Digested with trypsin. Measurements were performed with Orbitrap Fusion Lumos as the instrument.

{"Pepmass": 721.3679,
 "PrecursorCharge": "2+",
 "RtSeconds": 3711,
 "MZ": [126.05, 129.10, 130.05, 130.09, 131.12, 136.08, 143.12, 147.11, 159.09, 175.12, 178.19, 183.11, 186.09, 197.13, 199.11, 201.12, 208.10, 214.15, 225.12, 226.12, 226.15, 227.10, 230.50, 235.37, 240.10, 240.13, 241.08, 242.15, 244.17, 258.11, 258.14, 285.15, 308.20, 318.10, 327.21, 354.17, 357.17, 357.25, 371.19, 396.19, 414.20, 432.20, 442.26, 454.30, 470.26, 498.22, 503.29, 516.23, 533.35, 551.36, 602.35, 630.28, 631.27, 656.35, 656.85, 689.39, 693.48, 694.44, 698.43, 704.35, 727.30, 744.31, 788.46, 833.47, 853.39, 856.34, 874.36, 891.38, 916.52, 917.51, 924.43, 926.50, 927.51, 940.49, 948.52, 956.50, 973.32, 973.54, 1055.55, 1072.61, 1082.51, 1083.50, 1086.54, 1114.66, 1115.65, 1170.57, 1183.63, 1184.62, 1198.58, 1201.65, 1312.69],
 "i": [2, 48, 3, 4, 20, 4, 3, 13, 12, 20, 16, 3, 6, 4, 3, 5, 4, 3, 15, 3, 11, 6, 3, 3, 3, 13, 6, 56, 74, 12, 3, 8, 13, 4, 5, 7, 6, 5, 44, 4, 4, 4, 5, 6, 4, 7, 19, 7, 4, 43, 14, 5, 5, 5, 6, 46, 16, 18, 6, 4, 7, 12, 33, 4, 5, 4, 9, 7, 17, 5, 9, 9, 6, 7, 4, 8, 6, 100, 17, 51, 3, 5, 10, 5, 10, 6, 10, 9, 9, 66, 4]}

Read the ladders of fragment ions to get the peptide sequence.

The uncharged mass of the precursor at m/z 721.3679 (2+) is 1440.721 Da.

Start at 19.018 (water plus a proton) and follow the y series from the C-terminus:
y1 147.11: +128.09 = K
y2 244.17: +97.06 = P
y3 357.25: +113.08 = L/I
y4 454.30: +97.05 = P
y5 551.36: +97.06 = P
y6 698.43: +147.07 = F
y8 926.50: +228.07 = a mass that would fit N + N
y9 1055.55: +129.05 = E
y10 1183.63: +128.08 = K
y11 1312.69: +129.06 = E
Last y ion to whole peptide (MH+): 129.04 = a mass that would fit E

Reading the b ions from the N-terminus, with a proton (1.007) as the start:
b1 130.05: +129.04 = a mass that would fit E
b? 516.23: +386.18 = a gap that this step does not resolve
b? 630.28: +114.05 = N
b? 744.31: +114.03 = N
b? 891.38: +147.07 = F
b? 1198.58: +307.20 = a gap that this step does not resolve
Subtracting water and the last b ion from MH+: 225.14 = possibly K + P

From these steps alone: <129.04>EKENNFPPLPK. Read L as L or I.

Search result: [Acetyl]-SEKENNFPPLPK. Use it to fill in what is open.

[Acetyl]-S accounts for the 129.04 gap (calc. 129.043).
The whole peptide comes to 1440.725 Da, against 1440.721 measured.

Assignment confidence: very strong
Annotation:
244.17 → y2
129.10 → y1-H2O
551.36 → y5
1055.55 → y9
147.11 → y1
308.20 → int PPL
744.31 → b6
226.15 → y2-H2O
1183.63 → y10
1198.58 → b10
874.36 → b7-NH3
926.50 → y8
891.38 → b7
727.30 → b6-NH3
498.22 → b4-H2O
516.23 → b4
656.85 → y11²⁺
454.30 → y4
241.08 → b2-H2O
698.43 → y6
630.28 → b5
357.25 → y3
1312.69 → y11
130.09 → y1-NH3
130.05 → b1
Probable co-eluting peptide: LQEVGQVSVSLQR (2+), giving y1 175.12, b2 242.15, b3 371.19, b4 470.26, y4 503.29, y6 689.39, y7 788.46, y8 916.52, y9 973.54, y10 1072.61, y11 1201.65